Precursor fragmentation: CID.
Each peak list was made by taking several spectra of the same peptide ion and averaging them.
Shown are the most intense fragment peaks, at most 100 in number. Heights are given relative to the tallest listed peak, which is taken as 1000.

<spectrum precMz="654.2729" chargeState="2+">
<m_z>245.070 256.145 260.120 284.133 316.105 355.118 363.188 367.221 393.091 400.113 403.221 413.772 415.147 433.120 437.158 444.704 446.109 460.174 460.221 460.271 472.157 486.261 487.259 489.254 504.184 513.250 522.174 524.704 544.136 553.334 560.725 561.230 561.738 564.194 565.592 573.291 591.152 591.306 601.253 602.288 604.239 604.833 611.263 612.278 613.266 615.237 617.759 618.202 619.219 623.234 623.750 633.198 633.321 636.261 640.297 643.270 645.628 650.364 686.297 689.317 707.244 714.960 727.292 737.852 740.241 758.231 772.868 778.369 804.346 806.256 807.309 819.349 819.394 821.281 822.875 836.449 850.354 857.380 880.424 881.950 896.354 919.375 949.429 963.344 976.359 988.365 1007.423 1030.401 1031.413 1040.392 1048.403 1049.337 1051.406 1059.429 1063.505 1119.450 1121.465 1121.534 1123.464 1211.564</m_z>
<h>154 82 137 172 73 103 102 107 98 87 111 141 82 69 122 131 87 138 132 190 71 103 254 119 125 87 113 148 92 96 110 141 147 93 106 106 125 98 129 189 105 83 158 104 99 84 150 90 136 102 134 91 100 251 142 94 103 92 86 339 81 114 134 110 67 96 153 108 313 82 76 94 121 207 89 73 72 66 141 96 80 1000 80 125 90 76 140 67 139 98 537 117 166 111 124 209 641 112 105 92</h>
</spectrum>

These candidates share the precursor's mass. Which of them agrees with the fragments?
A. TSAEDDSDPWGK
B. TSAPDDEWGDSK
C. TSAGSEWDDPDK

Answer: A
Counting the matched b and y ions gives 12 for A, 4 for B and 4 for C.

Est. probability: 99%
Assignments:
y8	919.375
y9	1048.403
y6	689.317
y7	804.346
y4	487.259
y10	1119.450
b8	821.281
y5	602.288
y9(2+)	524.704
y9-17	1031.413
y8(2+)	460.174
b3	260.120
b6	619.219
b5	504.184
internal DSDP	415.147
internal DDSD	433.120
y9-18	1030.401